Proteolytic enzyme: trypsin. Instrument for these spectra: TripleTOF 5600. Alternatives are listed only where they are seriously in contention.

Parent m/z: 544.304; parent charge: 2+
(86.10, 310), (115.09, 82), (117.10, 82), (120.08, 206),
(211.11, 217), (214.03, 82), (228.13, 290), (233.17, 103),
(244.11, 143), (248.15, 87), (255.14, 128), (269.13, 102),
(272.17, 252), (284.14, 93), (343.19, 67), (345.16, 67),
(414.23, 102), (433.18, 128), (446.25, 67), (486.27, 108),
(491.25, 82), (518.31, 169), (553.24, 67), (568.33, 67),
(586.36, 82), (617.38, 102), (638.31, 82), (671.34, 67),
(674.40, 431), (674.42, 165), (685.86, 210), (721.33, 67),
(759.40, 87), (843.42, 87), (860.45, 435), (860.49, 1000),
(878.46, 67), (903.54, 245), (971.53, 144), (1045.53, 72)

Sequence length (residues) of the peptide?
Peptide length = 9 residues.

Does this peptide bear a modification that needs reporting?
No reportable modification.

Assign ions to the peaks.
120.08 (immonium F), 211.11 (b2-NH3), 228.13 (b2), 255.14 (y2-NH3), 272.17 (y2), 518.31 (y4), 617.38 (y5), 674.40 (y6), 860.49 (y7), 971.53 (y8-NH3)

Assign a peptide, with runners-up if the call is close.
VQWGVFVPR 99%

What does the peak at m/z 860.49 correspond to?
The m/z 860.49 peak is y7, meaning the last 7 residues (WGVFVPR), charge 1+.

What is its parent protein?
WD repeat-containing protein 75 (WDR75, Q8IWA0), residues 629 to 637.

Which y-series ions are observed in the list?
y2, y4, y5, y6 and y7.

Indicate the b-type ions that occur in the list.
b2.